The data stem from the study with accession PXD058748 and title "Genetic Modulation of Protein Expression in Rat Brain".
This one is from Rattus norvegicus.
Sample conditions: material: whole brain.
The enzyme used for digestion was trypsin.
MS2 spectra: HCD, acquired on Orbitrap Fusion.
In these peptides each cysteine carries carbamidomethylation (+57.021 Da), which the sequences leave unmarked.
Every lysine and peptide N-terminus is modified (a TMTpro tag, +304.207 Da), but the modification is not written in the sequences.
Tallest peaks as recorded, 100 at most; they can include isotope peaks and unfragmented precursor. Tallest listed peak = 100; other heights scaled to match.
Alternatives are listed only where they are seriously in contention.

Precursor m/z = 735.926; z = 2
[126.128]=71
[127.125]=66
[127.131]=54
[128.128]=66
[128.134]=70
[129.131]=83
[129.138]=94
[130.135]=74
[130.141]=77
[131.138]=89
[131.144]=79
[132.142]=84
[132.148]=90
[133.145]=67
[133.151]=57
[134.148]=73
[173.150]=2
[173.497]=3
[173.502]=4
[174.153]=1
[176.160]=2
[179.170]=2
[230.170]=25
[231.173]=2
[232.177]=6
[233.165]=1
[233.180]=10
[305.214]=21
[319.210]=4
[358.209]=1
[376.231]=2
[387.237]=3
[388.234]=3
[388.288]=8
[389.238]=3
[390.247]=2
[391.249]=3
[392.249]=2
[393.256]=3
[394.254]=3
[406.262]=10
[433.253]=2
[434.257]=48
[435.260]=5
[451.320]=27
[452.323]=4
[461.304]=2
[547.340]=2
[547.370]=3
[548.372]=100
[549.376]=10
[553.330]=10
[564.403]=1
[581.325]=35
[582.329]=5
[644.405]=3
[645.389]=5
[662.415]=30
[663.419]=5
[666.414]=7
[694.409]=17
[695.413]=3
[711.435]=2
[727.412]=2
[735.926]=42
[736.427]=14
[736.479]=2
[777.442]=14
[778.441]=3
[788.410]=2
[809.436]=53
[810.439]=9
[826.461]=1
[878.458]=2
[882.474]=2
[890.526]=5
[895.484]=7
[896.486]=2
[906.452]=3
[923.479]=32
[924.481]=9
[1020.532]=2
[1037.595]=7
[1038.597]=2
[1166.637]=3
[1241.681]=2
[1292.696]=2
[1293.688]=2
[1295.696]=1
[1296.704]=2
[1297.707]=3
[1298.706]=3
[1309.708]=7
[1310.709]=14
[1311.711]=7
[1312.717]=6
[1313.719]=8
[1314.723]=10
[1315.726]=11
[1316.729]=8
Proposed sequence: EFIDNPK - 0.99
Elemental formula: C55[13C]14H109N11[15N]4O19; Calculated mass: 1469.8375 Da; Matched intensity: 90%; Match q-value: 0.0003; Protein's organism: Rattus norvegicus; Order not shown by the fragments: none
Annotation:
m/z 126.128: reporter ion
m/z 127.125: reporter ion
m/z 127.131: reporter ion
m/z 128.128: reporter ion
m/z 128.134: reporter ion
m/z 129.131: reporter ion
m/z 129.138: reporter ion
m/z 130.135: reporter ion
m/z 130.141: reporter ion
m/z 131.138: reporter ion
m/z 131.144: reporter ion
m/z 132.142: reporter ion
m/z 132.148: reporter ion
m/z 133.145: reporter ion
m/z 133.151: reporter ion
m/z 134.148: reporter ion
m/z 305.214: whole tag
m/z 406.262: a(1)
m/z 434.257: b(1)
m/z 435.260: b(1)+i
m/z 451.320: y(1)
m/z 452.323: y(1)+i
m/z 548.372: y(2)
m/z 549.376: y(2)+i
m/z 553.330: a(2)
m/z 581.325: b(2)
m/z 582.329: b(2)+i
m/z 644.405: y(3)-18
m/z 645.389: y(3)-17
m/z 662.415: y(3)
m/z 663.419: y(3)+i
m/z 666.414: a(3)
m/z 694.409: b(3)
m/z 695.413: b(3)+i
m/z 727.412: prec-17^2
m/z 735.926: prec^2
m/z 736.427: prec^2+i
m/z 777.442: y(4)
m/z 778.441: y(4)+i
m/z 809.436: b(4)
m/z 810.439: b(4)+i
m/z 890.526: y(5)
m/z 895.484: a(5)
m/z 896.486: a(5)+i
m/z 906.452: b(5)-17
m/z 923.479: b(5)
m/z 924.481: b(5)+i
m/z 1020.532: b(6)
m/z 1037.595: y(6)
m/z 1038.597: y(6)+i